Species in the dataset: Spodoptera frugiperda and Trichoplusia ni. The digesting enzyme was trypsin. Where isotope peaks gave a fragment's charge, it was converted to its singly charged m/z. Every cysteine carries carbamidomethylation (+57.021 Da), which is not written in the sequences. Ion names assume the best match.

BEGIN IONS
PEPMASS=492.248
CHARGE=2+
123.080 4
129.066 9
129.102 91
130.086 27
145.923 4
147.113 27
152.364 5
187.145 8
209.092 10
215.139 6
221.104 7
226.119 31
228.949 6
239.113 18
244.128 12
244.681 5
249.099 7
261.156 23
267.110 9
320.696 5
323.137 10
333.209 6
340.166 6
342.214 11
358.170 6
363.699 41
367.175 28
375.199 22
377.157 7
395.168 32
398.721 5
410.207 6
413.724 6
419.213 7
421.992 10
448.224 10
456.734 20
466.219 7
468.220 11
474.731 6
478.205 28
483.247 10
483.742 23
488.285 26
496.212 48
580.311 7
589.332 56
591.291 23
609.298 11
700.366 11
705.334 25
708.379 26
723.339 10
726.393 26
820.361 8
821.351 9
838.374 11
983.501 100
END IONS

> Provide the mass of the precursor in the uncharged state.
982.481 Da = 2 × (m/z − 1.00728).

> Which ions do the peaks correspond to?
147.113: y1
261.156: y2
375.199: y3
488.285: y4
589.332: y5
726.393: y6
363.699: y6^2
456.734: y8^2
129.066: b2
395.168: b4
496.212: b5
609.298: b6
723.339: b7
129.102: y1-H2O
130.086: y1-NH3
244.128: y2-NH3
358.170: y3-NH3
708.379: y6-H2O
419.213: y7-H2O^2
448.224: y8-NH3^2
377.157: b4-H2O
478.205: b5-H2O
591.291: b6-H2O
705.334: b7-H2O
820.361: b8-NH3
367.175: a4
468.220: a5
483.247: precursor-H2O^2
483.742: precursor-NH3^2
187.145: int. TI-CO
215.139: int. TI
221.104: int. HT-H2O
239.113: int. HT
249.099: int. EH-H2O
267.110: int. EH

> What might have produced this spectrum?
AGEHTINNK
Match probability: 99%
Next best: none in contention

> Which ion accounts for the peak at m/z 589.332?
You are looking at y5 at m/z 589.332, which corresponds to the last 5 residues (TINNK), charge 1+.

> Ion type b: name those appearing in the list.
b2, b4, b5, b6 and b7.